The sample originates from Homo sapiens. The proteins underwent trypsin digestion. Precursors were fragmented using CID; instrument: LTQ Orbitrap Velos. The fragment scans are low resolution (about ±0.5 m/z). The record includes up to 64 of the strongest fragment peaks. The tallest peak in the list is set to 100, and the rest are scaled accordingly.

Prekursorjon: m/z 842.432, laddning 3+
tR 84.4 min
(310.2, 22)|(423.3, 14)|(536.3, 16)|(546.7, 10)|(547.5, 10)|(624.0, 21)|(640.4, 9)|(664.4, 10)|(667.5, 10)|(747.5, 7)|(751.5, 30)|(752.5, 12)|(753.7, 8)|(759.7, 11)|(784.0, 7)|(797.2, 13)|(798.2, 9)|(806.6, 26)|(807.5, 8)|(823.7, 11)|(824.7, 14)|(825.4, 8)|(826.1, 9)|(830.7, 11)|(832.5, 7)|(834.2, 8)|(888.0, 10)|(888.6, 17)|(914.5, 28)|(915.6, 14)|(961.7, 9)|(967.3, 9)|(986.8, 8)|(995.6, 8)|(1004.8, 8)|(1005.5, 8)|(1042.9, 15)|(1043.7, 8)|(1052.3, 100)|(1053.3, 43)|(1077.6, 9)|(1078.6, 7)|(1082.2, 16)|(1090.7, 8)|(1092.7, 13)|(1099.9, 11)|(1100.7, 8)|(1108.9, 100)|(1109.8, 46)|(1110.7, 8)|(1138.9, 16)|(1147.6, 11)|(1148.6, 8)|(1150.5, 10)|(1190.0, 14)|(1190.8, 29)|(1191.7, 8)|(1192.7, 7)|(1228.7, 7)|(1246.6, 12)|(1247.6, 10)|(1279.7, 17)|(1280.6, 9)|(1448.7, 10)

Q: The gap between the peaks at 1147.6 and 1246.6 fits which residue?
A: Here the gap is 99.0, a match for valine (V) with its residue mass of 99.1.

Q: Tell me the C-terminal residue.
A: K, lysine.

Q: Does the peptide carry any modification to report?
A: No reportable modification.

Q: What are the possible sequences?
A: LLGTFGSATLEGVSDYYSQLIYK
Reliability: confident

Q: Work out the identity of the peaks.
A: 310.2 is y2, 423.3 is y3, 536.3 is y4, 624.0 is b13^2+, 640.4 is y10^2+, 664.4 is y5, 667.5 is b14^2+, 747.5 is b8, 751.5 is y6, 752.5 is y6 M+1, 806.6 is b16^2+, 888.0 is b17^2+, 914.5 is y7, 915.6 is y7 M+1, 995.6 is b19^2+, 1052.3 is b20^2+, 1077.6 is y8, 1078.6 is y8 M+1, 1090.7 is b11, 1108.9 is b21^2+, 1147.6 is b12, 1148.6 is b12 M+1, 1150.5 is y21^2+, 1190.0 is b22^2+, 1228.7 is b13-H2O, 1246.6 is b13, 1247.6 is b13 M+1, 1279.7 is y10, 1280.6 is y10 M+1, 1448.7 is b15

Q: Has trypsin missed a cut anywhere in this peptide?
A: No missed sites.

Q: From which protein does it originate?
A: Isoform 2 of Histone-lysine N-methyltransferase 2C (KMT2C, Q8NEZ4-2), residues 3925 to 3947.

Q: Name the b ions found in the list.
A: b8, b11, b12, b13, b14, b15, b16, b17, b19, b20, b21 and b22.